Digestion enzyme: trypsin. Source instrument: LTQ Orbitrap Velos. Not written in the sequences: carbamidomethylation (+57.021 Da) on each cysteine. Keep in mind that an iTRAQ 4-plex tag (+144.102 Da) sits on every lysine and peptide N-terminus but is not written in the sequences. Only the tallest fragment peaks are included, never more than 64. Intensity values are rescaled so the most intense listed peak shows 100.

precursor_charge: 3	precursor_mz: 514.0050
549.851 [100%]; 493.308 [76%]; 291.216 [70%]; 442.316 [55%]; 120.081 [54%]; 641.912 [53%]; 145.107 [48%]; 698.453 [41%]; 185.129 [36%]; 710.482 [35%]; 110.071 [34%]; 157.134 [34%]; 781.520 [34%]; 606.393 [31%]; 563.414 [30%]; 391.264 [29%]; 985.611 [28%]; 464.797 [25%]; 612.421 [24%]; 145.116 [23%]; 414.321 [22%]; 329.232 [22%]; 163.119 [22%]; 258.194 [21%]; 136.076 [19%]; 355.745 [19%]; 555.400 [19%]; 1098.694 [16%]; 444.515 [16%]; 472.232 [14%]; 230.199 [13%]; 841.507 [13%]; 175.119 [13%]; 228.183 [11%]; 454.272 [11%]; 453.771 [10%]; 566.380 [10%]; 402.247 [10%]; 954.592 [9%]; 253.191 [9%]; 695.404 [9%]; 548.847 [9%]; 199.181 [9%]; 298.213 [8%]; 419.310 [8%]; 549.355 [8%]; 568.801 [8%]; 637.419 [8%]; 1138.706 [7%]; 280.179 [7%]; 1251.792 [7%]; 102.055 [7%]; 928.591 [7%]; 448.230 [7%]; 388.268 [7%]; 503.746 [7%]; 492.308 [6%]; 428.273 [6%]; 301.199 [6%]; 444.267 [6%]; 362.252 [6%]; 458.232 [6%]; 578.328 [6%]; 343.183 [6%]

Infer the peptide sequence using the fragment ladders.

Precursor m/z 514.0050 at 3+ works out to 1538.993 Da neutral mass.

The y series is read from the C-terminus and starts from water plus a proton (19.018):
y1 291.216: +272.198 = K(+144.10)
y2 563.414: +272.198 = K(+144.10)
y3 710.482: +147.068 = F
y4 781.520: +71.038 = A
y5 928.591: +147.071 = F
y6 985.611: +57.020 = G
y7 1098.694: +113.083 = L/I
Last y ion to MH+: 441.31 = residues left unassigned

b series, reading in from the N-terminus, initial value a proton (1.007):
b1 258.194: +257.187 = L/I with the terminal +144.10
b2 329.232: +71.038 = A
b3 442.316: +113.084 = L/I
b4 555.400: +113.084 = L/I
b5 612.421: +57.021 = G

IAILGFAFKK is the matched peptide, and its calculated mass is 1538.991 Da. These steps cannot tell L from I.

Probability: 99%
Assignments: {"120.081": "imm. F", "157.134": "internal AI-CO", "185.129": "internal AI", "230.199": "a1", "258.194": "b1", "291.216": "y1", "298.213": "internal AIL", "329.232": "b2", "355.745": "y3²⁺", "391.264": "y4²⁺", "414.321": "a3", "442.316": "b3", "464.797": "y5²⁺", "493.308": "y6²⁺", "549.851": "y7²⁺", "555.400": "b4", "563.414": "y2", "606.393": "y8²⁺", "612.421": "b5", "641.912": "y9²⁺", "710.482": "y3", "781.520": "y4", "928.591": "y5", "985.611": "y6", "1098.694": "y7"}